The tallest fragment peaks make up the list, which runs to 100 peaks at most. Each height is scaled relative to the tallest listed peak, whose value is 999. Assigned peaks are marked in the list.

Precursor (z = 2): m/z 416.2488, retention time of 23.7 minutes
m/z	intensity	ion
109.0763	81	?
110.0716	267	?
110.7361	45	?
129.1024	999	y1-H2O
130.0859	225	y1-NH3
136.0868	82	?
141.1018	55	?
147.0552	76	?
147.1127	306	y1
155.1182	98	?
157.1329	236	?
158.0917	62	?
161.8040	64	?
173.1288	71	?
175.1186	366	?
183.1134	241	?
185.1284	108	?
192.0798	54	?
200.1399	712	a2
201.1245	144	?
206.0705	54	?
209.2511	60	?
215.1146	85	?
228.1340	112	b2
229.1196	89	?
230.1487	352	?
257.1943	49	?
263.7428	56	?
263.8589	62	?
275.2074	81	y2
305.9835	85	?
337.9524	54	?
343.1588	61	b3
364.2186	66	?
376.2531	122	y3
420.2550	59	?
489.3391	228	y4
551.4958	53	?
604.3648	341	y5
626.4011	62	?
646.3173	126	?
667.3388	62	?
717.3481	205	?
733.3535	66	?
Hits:
  NLDITKK 0.99
Mods: none | Molecular formula: C36H66N10O12 | Theoretical neutral mass: 830.4862 Da | Precursor mass error: -3.7 ppm | Bond coverage: 5 of 6 | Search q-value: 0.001 | Protein: Rho guanine nucleotide exchange factor 1 (ARHGEF1, Q92888) | Residues: 640-646 | Observed mass: 830.483 Da

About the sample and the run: The sample was taken from Homo sapiens. Sample conditions: run type: fraction series; material: kidney cortex biopsy, pooled; fraction: gel slice 07. Digest: trypsin. Instrument | Q Exactive HF.